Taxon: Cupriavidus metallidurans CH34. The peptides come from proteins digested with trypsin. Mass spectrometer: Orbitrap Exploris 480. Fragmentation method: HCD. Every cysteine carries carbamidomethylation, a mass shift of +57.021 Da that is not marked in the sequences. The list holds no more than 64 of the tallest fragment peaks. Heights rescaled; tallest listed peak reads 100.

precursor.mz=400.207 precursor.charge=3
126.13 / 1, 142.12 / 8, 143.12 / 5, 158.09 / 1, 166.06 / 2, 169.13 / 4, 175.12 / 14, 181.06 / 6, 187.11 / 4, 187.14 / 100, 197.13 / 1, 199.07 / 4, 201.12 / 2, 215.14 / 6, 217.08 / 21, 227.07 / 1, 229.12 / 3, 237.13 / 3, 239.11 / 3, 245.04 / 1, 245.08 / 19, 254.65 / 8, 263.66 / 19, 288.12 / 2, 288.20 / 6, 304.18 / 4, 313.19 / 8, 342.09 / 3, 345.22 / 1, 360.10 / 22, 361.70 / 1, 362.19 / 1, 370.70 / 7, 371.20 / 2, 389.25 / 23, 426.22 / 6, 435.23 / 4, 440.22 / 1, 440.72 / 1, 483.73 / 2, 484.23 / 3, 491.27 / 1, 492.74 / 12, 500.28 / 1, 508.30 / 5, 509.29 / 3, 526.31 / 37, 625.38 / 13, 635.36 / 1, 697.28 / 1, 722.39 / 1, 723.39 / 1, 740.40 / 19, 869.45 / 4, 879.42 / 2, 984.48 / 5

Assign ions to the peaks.
175.12 [y1], 288.20 [y2], 389.25 [y3], 526.31 [y4], 263.66 [y4^2+], 625.38 [y5], 313.19 [y5^2+], 740.40 [y6], 370.70 [y6^2+], 869.45 [y7], 435.23 [y7^2+], 984.48 [y8], 492.74 [y8^2+], 215.14 [b2], 158.09 [y1-NH3], 508.30 [y4-H2O], 509.29 [y4-NH3], 254.65 [y4-H2O^2+], 304.18 [y5-H2O^2+], 722.39 [y6-H2O], 361.70 [y6-H2O^2+], 362.19 [y6-NH3^2+], 426.22 [y7-H2O^2+], 483.73 [y8-H2O^2+], 484.23 [y8-NH3^2+], 197.13 [b2-H2O], 187.14 [a2], 201.12 [internal ID-CO], 217.08 [internal DE-CO], 227.07 [internal DE-H2O], 229.12 [internal ID], 237.13 [internal VH], 239.11 [internal HT], 245.08 [internal DE], 342.09 [internal DED-H2O], 360.10 [internal DED]

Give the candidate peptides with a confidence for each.
1. TIDEDVHTIR: near certain

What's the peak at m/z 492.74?
m/z 492.74 is assigned as y8^2+, that is, the last 8 residues (DEDVHTIR), charge 2+.

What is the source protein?
YncI copper-binding domain-containing protein (Rmet_0133, Q1LS57), residues 91 to 100.